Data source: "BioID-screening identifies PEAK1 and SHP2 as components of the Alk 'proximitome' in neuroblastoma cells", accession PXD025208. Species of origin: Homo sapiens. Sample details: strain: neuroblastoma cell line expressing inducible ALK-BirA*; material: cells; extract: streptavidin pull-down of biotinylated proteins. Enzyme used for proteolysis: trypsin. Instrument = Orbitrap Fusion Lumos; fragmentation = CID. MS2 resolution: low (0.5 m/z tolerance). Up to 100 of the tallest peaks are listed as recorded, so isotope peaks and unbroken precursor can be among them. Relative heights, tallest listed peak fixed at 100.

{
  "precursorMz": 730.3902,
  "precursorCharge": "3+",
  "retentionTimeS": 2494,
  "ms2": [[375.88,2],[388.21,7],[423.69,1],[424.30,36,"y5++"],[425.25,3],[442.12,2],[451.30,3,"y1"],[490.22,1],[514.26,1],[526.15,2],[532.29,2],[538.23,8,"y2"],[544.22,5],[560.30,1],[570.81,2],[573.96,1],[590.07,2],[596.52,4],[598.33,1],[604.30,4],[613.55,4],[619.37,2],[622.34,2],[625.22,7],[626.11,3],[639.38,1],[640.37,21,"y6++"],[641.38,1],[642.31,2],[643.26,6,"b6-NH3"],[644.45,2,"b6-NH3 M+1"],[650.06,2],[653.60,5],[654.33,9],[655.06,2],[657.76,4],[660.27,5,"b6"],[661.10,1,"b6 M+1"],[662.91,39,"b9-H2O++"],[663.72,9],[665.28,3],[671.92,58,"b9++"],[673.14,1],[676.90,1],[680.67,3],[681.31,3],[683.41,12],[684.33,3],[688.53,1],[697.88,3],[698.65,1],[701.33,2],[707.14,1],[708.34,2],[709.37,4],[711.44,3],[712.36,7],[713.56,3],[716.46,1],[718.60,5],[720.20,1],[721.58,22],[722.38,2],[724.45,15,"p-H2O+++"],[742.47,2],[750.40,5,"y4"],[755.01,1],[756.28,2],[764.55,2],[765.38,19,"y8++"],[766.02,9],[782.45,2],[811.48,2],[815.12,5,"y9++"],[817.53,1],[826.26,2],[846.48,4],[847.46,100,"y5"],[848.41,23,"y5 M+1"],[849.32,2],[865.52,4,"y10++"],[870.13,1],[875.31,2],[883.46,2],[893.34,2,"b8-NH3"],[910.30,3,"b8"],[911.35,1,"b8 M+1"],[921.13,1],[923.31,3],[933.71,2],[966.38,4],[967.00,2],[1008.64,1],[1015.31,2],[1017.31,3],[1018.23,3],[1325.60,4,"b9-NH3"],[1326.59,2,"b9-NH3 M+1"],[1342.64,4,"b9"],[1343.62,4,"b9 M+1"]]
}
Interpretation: QESDTVSYK(tmtpro)PPDSK(tmtpro)
Estimated confidence: confident, 99%
Modified residues: a TMTpro tag on K9 and a TMTpro tag on K14 | Elemental formula: C83[13C]14H155N19[15N]4O33 | Theoretical neutral mass: 2188.1509 Da | Error: -1.0 ppm | Bond coverage: 8 of 13 | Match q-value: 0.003 | Neutral mass: 2188.149 Da